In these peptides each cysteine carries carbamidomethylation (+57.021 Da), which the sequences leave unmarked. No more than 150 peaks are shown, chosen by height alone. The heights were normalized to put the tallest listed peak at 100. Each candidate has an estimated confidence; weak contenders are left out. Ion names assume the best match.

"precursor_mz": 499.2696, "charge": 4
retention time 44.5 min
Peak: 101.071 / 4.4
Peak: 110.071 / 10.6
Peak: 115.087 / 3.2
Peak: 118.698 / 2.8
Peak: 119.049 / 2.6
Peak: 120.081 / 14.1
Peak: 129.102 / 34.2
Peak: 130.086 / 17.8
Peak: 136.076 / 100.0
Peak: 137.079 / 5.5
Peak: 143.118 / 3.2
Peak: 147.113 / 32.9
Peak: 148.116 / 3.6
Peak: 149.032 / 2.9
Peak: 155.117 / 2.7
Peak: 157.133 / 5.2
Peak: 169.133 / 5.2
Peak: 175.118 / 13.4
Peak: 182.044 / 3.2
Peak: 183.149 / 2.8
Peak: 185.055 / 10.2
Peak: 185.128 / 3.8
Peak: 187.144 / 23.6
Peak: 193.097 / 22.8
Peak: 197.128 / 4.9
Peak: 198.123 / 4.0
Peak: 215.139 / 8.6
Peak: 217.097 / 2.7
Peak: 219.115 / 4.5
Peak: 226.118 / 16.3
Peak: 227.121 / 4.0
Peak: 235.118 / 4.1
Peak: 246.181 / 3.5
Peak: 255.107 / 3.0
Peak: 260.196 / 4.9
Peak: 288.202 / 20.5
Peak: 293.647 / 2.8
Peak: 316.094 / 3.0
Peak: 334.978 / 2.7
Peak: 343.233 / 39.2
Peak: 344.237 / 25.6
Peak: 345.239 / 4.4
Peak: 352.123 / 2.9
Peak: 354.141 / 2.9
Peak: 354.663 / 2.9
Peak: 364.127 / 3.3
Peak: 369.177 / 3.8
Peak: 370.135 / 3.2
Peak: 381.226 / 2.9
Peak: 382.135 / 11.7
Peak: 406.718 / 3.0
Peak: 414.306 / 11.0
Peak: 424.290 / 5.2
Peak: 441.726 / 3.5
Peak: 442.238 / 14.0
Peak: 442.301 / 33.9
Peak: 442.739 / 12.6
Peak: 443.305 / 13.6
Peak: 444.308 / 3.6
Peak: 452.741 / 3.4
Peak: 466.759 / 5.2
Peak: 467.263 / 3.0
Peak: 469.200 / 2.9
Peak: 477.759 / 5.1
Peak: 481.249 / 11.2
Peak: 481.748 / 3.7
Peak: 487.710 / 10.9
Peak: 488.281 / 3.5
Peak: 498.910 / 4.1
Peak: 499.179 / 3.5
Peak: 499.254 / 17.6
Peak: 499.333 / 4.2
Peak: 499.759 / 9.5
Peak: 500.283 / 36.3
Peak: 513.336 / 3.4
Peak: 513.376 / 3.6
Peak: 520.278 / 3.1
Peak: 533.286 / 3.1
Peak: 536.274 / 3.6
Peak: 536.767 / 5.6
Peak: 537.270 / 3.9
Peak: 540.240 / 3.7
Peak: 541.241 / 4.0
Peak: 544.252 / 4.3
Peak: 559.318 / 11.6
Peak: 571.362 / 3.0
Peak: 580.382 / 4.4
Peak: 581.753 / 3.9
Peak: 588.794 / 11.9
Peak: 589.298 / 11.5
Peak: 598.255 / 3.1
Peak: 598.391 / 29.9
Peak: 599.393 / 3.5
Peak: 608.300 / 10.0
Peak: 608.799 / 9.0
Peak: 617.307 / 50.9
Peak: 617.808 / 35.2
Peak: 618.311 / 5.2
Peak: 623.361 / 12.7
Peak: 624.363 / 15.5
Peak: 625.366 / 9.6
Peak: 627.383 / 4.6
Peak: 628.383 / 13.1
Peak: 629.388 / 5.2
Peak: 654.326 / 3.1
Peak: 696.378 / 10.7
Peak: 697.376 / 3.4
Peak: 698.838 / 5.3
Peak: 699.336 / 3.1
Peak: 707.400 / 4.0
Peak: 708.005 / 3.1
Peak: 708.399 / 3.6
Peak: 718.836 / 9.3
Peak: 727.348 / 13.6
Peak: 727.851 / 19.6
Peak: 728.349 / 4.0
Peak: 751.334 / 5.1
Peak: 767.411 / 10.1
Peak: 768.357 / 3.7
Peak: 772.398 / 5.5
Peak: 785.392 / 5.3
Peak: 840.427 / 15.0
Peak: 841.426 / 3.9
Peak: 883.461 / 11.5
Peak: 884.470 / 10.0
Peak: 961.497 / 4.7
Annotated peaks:
101.071  imm Q
110.071  imm H
129.102  y1-H2O
130.086  y1-NH3
136.076  imm Y
137.079  imm Y isotope
147.113  y1
148.116  y1 isotope
187.144  internal TI-CO
197.128  internal TI-H2O
215.139  internal TI
260.196  y2
381.226  b7++
414.306  a4
424.290  b4-H2O
442.301  b4
443.305  b4 isotope
444.308  b4 2nd isotope
452.741  y8++
481.249  y9++
481.748  y9++ isotope
488.281  y4
536.767  y10-NH3++
537.270  y10-NH3++ isotope
559.318  y5
580.382  b6-H2O
588.794  y11++
589.298  y11++ isotope
598.391  b6
599.393  b6 isotope
608.300  y12-H2O++
608.799  y12-H2O++ isotope
617.307  y12++
617.808  y12++ isotope
618.311  y12++ 2nd isotope
696.378  y6
697.376  y6 isotope
698.838  y13++
699.336  y13++ isotope
718.836  y14-NH3++
727.348  y14++
727.851  y14++ isotope
728.349  y14++ 2nd isotope
767.411  y7
961.497  y9
Shortlist:
- KVTIVGYGSQGHAHANNLK, 0.99
Modified residues: none
Molecular formula: C87H140N28O26
Calculated monoisotopic mass: 1993.0494 Da
Share of listed intensity explained: 52%
Bond coverage: 13 of 18
Measured neutral mass: 1993.049 Da

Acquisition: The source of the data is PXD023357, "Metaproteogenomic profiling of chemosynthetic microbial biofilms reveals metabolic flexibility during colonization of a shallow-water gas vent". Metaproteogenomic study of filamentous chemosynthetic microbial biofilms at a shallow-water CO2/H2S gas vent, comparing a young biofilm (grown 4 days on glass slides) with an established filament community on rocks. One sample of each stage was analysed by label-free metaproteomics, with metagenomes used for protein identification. The sample: organism: microbial mat metagenome (Epsilon- and Gammaproteobacteria); material: filamentous microbial biofilm; setting: shallow-water marine gas vent, about 3 m depth; extract: total protein, Laemmli buffer and urea, in-gel trypsin digest; method: label-free nanoLC-MS/MS, C18, Q Exactive HF, data-dependent acquisition. Proteins were digested with trypsin.